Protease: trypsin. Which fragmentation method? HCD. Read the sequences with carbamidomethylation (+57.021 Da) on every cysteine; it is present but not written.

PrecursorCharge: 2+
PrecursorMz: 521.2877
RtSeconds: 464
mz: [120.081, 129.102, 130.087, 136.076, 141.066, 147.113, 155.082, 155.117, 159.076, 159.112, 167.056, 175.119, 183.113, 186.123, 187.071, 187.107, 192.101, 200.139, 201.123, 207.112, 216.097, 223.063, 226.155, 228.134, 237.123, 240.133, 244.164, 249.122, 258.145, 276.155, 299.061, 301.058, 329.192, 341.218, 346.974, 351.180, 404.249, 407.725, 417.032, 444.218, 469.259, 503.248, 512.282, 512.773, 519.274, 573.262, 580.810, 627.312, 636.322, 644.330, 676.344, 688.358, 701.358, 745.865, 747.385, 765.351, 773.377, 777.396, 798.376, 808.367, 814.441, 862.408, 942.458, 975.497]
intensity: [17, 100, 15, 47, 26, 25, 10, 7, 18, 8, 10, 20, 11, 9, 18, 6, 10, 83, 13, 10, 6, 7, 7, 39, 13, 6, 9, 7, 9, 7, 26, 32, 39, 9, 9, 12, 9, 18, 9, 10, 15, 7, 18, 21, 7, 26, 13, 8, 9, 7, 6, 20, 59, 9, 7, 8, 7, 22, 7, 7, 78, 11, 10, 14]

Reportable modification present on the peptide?
No.

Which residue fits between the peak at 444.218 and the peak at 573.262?
Here the gap is 129.044, a match for glutamate (E) with its residue mass of 129.043.

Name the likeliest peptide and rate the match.
NIIKEDGPR
Estimated confidence: 99%
Also possible: none

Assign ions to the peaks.
  175.119 y_1
  329.192 y_3
  444.218 y_4
  573.262 y_5
  701.358 y_6
  351.180 y_6 2+
  814.441 y_7
  407.725 y_7 2+
  228.134 b_2
  341.218 b_3
  226.155 b_4-H2O 2+
  200.139 a_2
  512.282 p-H2O 2+
  512.773 p-NH3 2+

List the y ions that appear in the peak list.
y1, y3, y4, y5, y6 and y7.

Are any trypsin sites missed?
1 (after K4).